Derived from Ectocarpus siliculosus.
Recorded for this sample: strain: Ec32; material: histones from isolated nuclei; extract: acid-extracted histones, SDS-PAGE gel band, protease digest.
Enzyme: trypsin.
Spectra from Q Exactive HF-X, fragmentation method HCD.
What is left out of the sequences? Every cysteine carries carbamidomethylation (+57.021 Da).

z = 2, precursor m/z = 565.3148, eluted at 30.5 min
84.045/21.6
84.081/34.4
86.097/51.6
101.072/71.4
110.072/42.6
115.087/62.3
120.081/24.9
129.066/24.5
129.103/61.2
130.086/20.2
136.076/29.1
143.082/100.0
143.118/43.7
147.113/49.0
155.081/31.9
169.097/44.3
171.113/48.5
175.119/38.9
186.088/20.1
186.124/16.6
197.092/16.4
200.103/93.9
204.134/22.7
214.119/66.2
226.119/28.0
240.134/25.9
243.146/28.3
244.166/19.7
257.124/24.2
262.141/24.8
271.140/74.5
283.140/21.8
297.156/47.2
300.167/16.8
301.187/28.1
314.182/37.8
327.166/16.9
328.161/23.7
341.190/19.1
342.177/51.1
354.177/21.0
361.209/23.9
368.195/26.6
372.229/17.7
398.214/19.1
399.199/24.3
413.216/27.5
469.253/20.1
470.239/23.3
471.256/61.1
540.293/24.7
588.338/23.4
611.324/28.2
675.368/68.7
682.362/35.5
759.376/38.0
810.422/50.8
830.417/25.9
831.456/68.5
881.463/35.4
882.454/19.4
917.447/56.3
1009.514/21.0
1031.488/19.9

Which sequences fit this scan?
VAQGVSGAVVDK
Probability correct: 99%
Runners-up: none

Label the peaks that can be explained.
Q-NH3 immonium 84.045, K-NH3 immonium 84.081, Q immonium 101.072, y1-H2O 129.103, y1-NH3 130.086, a2 143.118, y1 147.113, b2 171.113, y2 262.141, y3 361.209, y10-H2O^2 471.256, y6 588.338, y7 675.368, y9 831.456

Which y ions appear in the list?
y1, y2, y3, y6, y7 and y9.

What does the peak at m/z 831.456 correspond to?
The signal at m/z 831.456 is annotated y9: the last 9 residues (GVSGAVVDK), charge 1+.

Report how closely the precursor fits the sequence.
The m/z should be 565.3142 in theory, so the error is +1.0 ppm.